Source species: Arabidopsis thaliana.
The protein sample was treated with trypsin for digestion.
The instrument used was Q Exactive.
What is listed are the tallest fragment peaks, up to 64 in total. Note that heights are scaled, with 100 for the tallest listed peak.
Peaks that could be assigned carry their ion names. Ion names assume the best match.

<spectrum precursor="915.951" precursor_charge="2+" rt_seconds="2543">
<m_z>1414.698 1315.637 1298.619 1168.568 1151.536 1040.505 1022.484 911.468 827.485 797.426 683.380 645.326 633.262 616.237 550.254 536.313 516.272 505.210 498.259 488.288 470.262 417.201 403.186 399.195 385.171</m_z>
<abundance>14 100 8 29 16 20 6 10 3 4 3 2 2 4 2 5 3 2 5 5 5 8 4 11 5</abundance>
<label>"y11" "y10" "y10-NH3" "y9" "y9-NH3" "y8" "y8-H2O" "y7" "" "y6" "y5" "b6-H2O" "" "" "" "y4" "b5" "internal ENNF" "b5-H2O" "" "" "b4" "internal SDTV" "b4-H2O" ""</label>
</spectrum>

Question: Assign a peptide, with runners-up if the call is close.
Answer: LSDTVFQENNFELFK
Certainty: 99%

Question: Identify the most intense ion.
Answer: Ion: y10. m/z: 1315.637. Corresponds to the last 10 residues (FQENNFELFK), charge 1+.

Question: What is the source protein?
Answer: Beta-amylase 5 (BAM5, P25853), residues 424 to 438 (shared; other genes: 3).